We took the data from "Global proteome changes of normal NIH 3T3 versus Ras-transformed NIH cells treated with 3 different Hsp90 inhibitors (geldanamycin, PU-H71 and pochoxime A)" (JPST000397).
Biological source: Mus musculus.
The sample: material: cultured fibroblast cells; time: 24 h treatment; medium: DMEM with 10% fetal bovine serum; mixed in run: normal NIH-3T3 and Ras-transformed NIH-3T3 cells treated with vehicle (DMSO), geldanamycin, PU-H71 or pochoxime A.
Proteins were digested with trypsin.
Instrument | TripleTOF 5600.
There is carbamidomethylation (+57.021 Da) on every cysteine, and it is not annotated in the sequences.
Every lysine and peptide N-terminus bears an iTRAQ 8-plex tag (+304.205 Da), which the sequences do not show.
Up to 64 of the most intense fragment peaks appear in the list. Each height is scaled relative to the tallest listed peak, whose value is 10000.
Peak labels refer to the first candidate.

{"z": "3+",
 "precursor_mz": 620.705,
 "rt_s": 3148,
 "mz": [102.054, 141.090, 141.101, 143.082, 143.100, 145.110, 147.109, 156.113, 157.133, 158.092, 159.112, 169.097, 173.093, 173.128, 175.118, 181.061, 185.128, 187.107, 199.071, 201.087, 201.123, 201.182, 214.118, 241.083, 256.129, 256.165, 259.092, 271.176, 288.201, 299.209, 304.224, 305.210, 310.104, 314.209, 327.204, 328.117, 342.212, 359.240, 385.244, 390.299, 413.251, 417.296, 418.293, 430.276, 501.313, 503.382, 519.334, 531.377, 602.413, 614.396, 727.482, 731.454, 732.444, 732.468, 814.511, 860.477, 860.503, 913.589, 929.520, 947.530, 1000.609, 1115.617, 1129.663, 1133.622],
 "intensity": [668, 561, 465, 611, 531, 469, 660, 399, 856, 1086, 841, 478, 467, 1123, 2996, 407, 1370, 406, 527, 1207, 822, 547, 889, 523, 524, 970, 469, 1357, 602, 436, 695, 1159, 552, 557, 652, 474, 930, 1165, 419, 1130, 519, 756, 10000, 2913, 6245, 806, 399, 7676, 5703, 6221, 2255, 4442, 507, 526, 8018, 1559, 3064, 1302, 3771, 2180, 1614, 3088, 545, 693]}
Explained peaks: 102.054 immonium E | 143.082 internal AA | 157.133 internal IA-28 | 158.092 y1-17 | 159.112 internal SV-28 | 169.097 internal SV-18 | 173.093 internal AE-28 | 173.128 internal SL-28 | 175.118 y1 | 185.128 internal IA | 187.107 internal SV | 201.087 internal AE | 201.123 internal SL | 214.118 internal AAA | 241.083 internal EE-18 | 256.165 internal LAA | 259.092 internal EE | 271.176 y2-17 | 288.201 y2 | 305.210 whole tag | 314.209 internal SLL | 327.204 internal LAAA | 342.212 y3-17 | 359.240 y3 | 385.244 internal SLLA | 390.299 a1 | 413.251 y4-17 | 418.293 b1 | 430.276 y4 | 501.313 y5 | 503.382 a2 | 531.377 b2 | 602.413 b3 | 614.396 y6 | 727.482 y7 | 731.454 b4 | 814.511 y8 | 860.503 b5 | 913.589 y9 | 929.520 b6-18 | 947.530 b6 | 1000.609 y10 | 1115.617 b8-18 | 1129.663 y11 | 1133.622 b8
Putative peptide: LIAEESVSLLAAALR
Match confidence: confident, 99%
Chemical formula: C76[13C]7H146N21[15N]O25; Theoretical neutral mass: 1859.1035 Da; Backbone bonds with an ion: 14 of 14; Protein: Monofunctional C1-tetrahydrofolate synthase, mitochondrial (Mthfd1l, Q3V3R1); Residues: 311-325; Order not fixed by the main ion series: none